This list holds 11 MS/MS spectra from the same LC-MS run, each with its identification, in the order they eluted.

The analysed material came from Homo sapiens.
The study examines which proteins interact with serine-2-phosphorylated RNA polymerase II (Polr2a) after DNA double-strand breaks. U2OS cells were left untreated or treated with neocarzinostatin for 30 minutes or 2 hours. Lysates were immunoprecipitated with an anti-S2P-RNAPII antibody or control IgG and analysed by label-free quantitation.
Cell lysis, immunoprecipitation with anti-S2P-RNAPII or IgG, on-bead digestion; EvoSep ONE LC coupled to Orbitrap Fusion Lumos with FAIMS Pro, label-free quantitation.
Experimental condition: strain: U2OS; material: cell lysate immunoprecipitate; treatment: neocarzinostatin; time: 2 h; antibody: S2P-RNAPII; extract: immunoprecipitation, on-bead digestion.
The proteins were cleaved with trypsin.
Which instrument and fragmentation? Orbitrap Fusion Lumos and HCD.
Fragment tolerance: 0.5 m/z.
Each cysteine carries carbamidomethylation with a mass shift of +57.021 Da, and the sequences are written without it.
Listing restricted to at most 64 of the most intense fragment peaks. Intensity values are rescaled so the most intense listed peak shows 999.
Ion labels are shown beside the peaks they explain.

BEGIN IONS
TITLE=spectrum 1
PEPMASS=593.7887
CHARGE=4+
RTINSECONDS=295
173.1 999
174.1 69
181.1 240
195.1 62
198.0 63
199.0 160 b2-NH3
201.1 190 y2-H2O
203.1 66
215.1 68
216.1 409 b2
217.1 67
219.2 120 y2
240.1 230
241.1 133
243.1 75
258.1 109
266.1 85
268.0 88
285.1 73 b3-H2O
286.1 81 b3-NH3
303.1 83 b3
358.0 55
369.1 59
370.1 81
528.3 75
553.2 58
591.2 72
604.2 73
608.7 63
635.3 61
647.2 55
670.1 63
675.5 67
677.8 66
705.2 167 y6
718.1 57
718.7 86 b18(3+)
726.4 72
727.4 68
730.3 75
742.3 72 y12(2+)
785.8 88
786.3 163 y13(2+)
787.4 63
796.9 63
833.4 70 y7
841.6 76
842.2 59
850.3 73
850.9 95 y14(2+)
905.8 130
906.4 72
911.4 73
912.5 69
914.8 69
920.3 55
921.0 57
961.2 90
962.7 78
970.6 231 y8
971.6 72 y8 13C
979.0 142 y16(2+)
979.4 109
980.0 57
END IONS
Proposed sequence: SQSIEQESQEKQHKNKDETV
Probability correct: 0.99
Modifications: none
Calculated monoisotopic mass: 2371.1252 Da

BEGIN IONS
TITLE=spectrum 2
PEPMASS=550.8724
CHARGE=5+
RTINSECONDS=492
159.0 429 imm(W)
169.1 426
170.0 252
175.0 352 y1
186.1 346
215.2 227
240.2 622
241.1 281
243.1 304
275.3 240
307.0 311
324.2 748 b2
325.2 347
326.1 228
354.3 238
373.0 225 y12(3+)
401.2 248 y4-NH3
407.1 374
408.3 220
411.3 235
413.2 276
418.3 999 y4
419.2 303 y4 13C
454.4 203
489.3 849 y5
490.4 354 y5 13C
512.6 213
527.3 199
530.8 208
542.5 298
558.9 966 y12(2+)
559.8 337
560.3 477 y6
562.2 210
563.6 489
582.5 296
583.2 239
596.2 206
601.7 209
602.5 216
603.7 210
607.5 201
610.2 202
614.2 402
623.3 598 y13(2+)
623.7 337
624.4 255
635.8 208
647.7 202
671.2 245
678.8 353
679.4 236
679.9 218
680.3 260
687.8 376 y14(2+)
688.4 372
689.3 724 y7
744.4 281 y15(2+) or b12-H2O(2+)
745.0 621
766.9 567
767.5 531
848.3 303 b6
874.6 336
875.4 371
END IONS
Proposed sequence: WHHEEEKMGVLEEGGKGKEAAGSVR
Probability correct: 0.99
Modifications: none
Calculated monoisotopic mass: 2749.3242 Da

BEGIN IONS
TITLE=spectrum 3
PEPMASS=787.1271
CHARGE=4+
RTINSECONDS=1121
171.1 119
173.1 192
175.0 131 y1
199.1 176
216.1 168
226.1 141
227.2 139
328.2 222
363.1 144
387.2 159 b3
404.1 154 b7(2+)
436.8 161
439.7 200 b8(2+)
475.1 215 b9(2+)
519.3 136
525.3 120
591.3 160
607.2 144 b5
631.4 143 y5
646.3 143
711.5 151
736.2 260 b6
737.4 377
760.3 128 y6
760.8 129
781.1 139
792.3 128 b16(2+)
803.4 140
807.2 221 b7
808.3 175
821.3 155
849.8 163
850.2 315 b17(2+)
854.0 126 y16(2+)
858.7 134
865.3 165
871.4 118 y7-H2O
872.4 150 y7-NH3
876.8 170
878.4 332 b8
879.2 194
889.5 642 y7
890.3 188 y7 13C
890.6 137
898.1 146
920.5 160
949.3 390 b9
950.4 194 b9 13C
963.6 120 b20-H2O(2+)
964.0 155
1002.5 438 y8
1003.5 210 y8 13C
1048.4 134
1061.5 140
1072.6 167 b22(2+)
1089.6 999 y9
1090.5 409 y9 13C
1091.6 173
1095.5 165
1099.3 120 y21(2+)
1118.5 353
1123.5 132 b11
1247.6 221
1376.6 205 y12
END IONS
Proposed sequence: RDDGYEAAASSKTSSGDASSLSIEETNKLR
Probability correct: 0.99
Modifications: none
Calculated monoisotopic mass: 3144.4807 Da

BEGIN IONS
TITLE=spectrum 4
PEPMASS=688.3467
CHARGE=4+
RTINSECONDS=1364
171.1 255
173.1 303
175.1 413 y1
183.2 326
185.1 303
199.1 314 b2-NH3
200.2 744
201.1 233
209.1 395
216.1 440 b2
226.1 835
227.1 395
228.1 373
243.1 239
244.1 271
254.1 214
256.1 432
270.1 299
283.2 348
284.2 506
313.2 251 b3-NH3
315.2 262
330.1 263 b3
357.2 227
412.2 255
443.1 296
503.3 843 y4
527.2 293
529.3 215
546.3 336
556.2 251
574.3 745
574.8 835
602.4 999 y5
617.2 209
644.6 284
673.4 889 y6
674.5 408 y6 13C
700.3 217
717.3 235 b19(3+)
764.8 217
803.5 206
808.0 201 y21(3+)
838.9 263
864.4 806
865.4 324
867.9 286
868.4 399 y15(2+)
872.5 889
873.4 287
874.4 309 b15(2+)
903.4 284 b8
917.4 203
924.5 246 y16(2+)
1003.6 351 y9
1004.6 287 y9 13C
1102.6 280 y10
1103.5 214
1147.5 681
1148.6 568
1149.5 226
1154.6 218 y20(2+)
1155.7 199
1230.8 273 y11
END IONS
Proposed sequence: SKNLEDDTLSECKQVSDKAVSLQR
Probability correct: 0.99
Modifications: only the fixed ones
Calculated monoisotopic mass: 2749.3552 Da

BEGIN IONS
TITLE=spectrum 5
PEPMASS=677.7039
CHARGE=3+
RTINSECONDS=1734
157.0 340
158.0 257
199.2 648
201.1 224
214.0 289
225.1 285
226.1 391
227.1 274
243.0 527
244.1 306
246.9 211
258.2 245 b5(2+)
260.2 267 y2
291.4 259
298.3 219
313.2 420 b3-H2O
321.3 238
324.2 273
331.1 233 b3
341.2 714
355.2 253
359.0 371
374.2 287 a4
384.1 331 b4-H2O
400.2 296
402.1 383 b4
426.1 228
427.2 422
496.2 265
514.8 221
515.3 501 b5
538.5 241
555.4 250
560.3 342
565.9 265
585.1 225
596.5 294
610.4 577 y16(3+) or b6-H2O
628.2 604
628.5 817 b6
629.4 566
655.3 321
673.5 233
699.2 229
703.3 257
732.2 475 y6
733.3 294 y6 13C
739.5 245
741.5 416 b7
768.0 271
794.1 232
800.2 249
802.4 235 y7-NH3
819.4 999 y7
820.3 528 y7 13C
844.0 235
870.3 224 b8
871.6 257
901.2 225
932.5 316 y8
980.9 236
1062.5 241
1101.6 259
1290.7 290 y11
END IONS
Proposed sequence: SDKAILLENDLSTENKLK
Probability correct: 0.99
Modifications: none
Calculated monoisotopic mass: 2030.0895 Da

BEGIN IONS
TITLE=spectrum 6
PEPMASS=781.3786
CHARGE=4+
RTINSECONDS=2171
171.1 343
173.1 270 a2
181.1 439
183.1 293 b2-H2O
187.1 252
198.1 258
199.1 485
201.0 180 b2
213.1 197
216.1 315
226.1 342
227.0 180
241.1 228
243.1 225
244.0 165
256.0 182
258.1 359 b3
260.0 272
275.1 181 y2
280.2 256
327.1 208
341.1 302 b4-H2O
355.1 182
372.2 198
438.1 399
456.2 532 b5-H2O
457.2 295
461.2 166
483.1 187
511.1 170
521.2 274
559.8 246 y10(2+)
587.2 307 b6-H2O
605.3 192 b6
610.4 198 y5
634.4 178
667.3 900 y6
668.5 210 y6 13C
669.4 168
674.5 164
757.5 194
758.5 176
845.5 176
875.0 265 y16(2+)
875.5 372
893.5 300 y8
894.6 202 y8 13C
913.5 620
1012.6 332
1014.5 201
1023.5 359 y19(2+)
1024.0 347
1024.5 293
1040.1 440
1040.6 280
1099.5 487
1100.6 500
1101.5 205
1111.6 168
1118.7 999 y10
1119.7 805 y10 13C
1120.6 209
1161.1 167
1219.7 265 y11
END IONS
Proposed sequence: EAGTDMQESQPTVGLDDETPQLLGPTHKK
Probability correct: 0.90
Modifications: none
Calculated monoisotopic mass: 3121.4874 Da

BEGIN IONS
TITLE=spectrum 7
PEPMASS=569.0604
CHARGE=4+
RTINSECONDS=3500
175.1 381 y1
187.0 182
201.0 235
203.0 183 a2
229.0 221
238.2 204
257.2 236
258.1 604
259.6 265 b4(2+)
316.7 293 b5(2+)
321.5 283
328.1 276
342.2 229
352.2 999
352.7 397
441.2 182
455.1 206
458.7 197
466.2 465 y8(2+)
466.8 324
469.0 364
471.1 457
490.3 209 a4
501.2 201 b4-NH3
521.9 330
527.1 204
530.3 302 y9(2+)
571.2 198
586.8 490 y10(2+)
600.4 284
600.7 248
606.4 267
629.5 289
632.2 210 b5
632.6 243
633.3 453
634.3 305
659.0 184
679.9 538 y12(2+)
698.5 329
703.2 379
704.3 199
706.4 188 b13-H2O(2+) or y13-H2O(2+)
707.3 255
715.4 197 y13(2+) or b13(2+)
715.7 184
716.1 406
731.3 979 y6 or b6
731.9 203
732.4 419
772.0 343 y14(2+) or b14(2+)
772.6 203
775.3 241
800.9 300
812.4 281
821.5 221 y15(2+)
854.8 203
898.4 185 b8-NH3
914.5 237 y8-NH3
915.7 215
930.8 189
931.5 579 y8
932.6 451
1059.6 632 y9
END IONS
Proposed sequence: MVRMNVLADALKSINNAEKR
Probability correct: 0.99
Modifications: none
Calculated monoisotopic mass: 2272.2144 Da

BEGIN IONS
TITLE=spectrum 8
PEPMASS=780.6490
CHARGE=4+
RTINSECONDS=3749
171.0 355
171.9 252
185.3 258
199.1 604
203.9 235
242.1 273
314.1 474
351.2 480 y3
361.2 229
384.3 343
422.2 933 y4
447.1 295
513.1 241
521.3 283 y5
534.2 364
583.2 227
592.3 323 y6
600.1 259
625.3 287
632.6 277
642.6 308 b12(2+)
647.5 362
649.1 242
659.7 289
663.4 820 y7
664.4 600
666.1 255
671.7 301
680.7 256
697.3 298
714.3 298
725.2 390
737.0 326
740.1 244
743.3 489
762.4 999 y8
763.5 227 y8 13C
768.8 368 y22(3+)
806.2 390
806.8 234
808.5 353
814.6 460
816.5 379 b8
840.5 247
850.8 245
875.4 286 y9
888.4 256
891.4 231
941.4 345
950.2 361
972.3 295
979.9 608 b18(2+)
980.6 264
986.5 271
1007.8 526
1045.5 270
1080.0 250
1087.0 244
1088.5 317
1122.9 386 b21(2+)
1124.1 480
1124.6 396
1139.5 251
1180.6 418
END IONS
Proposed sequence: ESESGGLRPNKQTFNPTDTNALVAAVAFGK
Probability correct: 0.90
Modifications: none
Calculated monoisotopic mass: 3118.5683 Da

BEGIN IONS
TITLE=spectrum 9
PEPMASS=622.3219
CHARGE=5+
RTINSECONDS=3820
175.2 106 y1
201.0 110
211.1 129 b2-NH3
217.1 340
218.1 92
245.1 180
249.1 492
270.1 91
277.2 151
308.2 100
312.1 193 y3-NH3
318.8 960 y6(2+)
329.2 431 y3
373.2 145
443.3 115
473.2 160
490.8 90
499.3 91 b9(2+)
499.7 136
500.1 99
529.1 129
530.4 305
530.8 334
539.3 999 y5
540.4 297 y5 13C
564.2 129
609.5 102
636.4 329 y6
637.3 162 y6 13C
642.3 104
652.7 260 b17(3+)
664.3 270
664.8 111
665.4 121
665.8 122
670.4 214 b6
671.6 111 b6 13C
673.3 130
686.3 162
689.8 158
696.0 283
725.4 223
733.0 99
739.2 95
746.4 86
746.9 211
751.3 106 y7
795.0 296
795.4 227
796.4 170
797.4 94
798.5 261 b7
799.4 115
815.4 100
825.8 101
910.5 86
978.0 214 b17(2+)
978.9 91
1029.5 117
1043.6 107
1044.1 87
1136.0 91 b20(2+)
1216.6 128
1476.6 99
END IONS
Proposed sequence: ARELTVQKAEALMRELDEEGSDPPLPGR
Probability correct: 0.90
Modifications: none
Calculated monoisotopic mass: 3106.5717 Da

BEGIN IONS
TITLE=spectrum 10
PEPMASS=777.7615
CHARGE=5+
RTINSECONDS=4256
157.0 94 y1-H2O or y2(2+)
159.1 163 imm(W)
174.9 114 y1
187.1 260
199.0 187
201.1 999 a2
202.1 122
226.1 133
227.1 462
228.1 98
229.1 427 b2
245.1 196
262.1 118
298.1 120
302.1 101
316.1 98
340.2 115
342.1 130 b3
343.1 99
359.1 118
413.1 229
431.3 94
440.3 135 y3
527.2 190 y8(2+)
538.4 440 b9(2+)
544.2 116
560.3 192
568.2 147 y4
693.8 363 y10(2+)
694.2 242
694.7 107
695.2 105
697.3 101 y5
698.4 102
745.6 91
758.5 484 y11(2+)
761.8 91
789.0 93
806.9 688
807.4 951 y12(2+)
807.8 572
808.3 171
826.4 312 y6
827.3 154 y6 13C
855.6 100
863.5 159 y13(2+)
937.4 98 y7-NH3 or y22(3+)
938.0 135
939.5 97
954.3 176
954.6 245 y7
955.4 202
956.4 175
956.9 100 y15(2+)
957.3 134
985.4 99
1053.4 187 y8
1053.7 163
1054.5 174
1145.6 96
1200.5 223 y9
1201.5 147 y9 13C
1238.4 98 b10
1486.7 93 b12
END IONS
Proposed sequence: DLIDNSFNRYTFNEDEGELPEWFVQEEKQHR
Probability correct: 0.99
Modifications: none
Calculated monoisotopic mass: 3883.7714 Da

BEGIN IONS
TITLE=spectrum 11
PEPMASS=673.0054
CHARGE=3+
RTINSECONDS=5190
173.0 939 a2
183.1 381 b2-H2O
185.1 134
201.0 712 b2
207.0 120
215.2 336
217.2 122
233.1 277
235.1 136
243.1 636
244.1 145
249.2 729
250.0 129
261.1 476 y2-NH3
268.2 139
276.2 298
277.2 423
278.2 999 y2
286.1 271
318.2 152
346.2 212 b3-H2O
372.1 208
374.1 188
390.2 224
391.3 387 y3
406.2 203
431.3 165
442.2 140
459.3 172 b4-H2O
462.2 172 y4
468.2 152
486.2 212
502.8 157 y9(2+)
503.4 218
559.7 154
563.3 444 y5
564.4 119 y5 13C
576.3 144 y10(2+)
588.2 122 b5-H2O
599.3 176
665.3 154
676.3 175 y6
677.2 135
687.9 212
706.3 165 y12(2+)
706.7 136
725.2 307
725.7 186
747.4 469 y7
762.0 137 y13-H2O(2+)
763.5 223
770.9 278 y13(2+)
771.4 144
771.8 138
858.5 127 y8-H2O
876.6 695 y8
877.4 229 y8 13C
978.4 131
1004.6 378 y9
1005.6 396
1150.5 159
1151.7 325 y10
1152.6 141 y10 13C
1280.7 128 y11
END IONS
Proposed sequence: EAYLEMEFKEAITAIMK
Probability correct: 0.99
Modifications: none
Calculated monoisotopic mass: 2015.9948 Da